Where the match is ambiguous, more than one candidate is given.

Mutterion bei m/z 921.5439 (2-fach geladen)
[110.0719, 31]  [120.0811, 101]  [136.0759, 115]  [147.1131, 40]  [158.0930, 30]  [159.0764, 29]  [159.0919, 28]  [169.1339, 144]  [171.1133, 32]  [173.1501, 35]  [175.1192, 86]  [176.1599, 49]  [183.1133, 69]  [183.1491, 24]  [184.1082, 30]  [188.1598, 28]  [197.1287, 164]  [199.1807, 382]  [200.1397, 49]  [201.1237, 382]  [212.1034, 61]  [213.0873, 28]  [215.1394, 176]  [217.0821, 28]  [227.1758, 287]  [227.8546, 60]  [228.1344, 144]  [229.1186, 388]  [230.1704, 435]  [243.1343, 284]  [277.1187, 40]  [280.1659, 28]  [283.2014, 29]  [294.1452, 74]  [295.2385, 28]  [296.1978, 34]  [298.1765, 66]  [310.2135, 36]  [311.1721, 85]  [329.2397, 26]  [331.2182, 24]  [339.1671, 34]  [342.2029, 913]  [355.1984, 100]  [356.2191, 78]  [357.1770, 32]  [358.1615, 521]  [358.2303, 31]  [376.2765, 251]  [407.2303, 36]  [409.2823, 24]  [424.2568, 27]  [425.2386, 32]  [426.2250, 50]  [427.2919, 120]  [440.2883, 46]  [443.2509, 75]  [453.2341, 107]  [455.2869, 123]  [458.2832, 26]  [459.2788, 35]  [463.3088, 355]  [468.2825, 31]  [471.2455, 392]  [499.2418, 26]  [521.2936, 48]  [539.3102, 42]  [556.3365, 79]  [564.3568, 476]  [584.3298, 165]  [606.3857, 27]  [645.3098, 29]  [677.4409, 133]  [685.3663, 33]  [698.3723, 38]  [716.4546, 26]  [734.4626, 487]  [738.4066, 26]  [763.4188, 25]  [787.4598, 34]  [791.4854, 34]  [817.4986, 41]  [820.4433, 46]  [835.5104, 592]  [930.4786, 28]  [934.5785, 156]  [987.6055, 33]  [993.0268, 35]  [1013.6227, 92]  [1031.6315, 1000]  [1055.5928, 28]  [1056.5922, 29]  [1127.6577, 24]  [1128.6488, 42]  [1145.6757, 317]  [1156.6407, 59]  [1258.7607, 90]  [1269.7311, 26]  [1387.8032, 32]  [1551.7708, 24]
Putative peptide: IIDLEINPVTGLTSK[TMT6plex], 99%
Modifications: a TMT 6/10/11-plex tag on K15
Monoisotopic mass: 1841.0713 Da
Precursor mass error: +1.1 ppm
Protein match: Cytochrome c oxidase subunit 4 (COX4, Q9VIQ8)
Position in protein: 158-172
Taxon: Drosophila melanogaster
Precursor neutral mass: 1841.073 Da
Order not shown by the fragments: none
Matched peaks:
159.0764	internal TG
169.1339	internal PV-CO
171.1133	internal GL
183.1133	internal VT-H2O
184.1082	internal NP-CO
197.1287	internal PV
199.1807	a2
200.1397	internal IN-CO
201.1237	internal VT
212.1034	internal NP
215.1394	internal LT
227.1758	b2
228.1344	internal IN
229.1186	internal ID
230.1704	tag ion
243.1343	internal LE
280.1659	internal PVT-H2O
298.1765	internal PVT
311.1721	internal NPV
339.1671	internal EIN-H2O
342.2029	b3
355.1984	internal PVTG
356.2191	internal LEI
357.1770	internal EIN
358.1615	internal DLE
376.2765	y1
424.2568	internal INPV
427.2919	a4
455.2869	b4
459.2788	y7-NH3++
463.3088	y2
468.2825	internal PVTGL
471.2455	internal IDLE
556.3365	a5
564.3568	y3
584.3298	b5
677.4409	y4
716.4546	y5-H2O
734.4626	y5
817.4986	y6-H2O
835.5104	y6
934.5785	y7
1013.6227	y8-H2O
1031.6315	y8
1127.6577	y9-H2O
1128.6488	y9-NH3
1145.6757	y9
1258.7607	y10
1387.8032	y11

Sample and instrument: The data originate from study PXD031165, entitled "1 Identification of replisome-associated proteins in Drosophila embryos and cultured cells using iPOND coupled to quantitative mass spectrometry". Biological source: Drosophila melanogaster. The protease used was trypsin. Ions fragmented via HCD.